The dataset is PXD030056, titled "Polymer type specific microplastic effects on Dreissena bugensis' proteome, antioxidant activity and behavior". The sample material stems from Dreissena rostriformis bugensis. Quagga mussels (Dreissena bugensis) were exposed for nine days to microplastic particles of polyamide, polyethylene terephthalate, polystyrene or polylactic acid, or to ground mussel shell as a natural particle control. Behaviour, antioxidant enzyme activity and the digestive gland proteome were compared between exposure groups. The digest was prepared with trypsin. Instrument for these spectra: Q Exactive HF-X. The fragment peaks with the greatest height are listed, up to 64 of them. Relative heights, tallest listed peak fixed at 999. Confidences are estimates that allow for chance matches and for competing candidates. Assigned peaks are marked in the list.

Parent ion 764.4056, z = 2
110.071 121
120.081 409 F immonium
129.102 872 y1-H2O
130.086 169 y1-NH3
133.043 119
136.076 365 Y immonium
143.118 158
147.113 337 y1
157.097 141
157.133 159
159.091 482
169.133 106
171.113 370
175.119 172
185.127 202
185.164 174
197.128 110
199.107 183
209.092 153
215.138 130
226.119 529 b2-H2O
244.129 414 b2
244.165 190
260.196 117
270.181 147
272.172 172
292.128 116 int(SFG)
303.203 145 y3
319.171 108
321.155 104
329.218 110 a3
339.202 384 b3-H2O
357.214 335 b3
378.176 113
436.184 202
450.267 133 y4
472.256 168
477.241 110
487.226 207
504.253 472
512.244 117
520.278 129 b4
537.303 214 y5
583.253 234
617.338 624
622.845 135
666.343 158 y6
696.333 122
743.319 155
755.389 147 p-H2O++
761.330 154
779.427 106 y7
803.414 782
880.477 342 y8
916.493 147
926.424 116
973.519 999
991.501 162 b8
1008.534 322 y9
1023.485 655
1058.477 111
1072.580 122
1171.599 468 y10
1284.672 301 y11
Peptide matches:
1. DKLYQTLESFGVK (confidence 99%)
Modified residues: none; Calculated monoisotopic mass: 1526.7981 Da; Explained intensity: 42%; Backbone bonds with an ion: 10 of 12; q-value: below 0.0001; Observed mass: 1526.797 Da